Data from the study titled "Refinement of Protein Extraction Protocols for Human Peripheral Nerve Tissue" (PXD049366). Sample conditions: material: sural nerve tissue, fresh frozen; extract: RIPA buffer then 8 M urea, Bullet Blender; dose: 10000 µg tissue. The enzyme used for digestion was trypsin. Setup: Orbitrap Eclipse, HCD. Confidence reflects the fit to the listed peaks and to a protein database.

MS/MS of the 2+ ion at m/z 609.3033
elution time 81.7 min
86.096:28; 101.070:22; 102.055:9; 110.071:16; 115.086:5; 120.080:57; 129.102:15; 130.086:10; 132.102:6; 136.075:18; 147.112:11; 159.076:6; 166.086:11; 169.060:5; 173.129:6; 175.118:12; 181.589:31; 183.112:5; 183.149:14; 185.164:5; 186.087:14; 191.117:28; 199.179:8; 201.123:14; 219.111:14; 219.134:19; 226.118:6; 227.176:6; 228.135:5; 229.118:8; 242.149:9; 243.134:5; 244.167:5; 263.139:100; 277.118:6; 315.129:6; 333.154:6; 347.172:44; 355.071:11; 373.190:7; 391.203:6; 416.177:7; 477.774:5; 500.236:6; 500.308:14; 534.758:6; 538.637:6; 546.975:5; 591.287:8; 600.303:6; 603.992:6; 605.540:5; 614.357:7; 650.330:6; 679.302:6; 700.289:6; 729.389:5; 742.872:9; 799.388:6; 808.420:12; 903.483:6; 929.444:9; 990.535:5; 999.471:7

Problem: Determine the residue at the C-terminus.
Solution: The residue is leucine or isoleucine (L/I).

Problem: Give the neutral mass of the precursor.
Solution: The expression (m/z − 1.00728) × 2 evaluates to 1216.592 Da.

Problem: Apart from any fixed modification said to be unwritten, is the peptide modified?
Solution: No.

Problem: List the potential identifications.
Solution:
1) GQETSTNPIASI: high, 99%

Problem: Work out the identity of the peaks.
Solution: 86.10 -> imm L/I, 101.07 -> imm Q, 102.06 -> imm E, 132.10 -> y1, 169.06 -> b2-NH3, 186.09 -> b2, 201.12 -> y2-H2O, 219.13 -> y2, 315.13 -> b3, 416.18 -> b4, 500.31 -> y5, 600.30 -> prec-H2O++, 614.36 -> y6, 700.29 -> b7-H2O, 903.48 -> y9, 999.47 -> b10

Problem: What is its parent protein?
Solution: Isocitrate dehydrogenase [NADP] cytoplasmic (IDH1, O75874), residues 322 to 333.

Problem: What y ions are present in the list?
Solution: y1, y2, y5, y6 and y9.

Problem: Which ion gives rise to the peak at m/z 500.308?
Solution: Ion y5 is the peak at m/z 500.308: the last 5 residues (PIASI), charge 1+.